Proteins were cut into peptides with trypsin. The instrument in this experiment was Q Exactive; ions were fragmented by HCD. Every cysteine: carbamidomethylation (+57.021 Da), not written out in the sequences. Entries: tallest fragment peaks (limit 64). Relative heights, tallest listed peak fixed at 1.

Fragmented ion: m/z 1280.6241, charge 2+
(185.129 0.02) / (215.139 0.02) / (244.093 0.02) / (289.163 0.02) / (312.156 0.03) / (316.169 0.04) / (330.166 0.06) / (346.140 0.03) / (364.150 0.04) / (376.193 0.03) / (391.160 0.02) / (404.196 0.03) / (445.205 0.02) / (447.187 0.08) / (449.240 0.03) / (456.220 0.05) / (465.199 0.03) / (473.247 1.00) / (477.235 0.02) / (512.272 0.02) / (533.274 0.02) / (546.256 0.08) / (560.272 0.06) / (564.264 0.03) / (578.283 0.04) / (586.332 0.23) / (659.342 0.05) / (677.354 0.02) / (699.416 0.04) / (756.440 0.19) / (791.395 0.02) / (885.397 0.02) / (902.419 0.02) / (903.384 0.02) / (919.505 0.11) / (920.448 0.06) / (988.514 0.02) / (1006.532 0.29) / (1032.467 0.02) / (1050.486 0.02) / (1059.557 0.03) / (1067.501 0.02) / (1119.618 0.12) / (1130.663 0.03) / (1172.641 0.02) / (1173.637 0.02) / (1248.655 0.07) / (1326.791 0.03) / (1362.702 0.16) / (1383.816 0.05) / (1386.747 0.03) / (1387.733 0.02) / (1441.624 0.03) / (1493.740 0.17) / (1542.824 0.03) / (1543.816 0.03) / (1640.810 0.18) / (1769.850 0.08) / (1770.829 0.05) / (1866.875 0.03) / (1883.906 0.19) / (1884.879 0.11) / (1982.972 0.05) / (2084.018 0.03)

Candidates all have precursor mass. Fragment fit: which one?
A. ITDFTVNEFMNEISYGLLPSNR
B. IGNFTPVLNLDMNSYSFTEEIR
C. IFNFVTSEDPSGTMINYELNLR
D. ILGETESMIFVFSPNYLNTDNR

A
Count the b and y ions that match: 26 for A, 1 for B, 0 for C and 2 for D.

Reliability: 0.99
Peak identities:
y4 473.247
y9 1006.532
y5 586.332
y7 756.440
y16 1883.906
y14 1640.810
y13 1493.740
y12 1362.702
y10 1119.618
y8 919.505
y15 1769.850
y11 1248.655
b3 330.166
b5-H2O 560.272
b8 920.448
b6-H2O 659.342
y17 1982.972
y4-NH3 456.220
TDF internal 364.150
y6 699.416
b5 578.283
b12 1441.624
b3-H2O 312.156
y3 376.193
y18 2084.018
a4 449.240
TDF-H2O internal 346.140
y16-NH3 1866.875
TDFT internal 465.199
b6 677.354
b4 477.235
b7 791.395
y9-H2O 988.514
b8-H2O 902.419
y2 289.163
b9 1067.501
b2 215.139
NEF internal 391.160
NE internal 244.093
b9-NH3 1050.486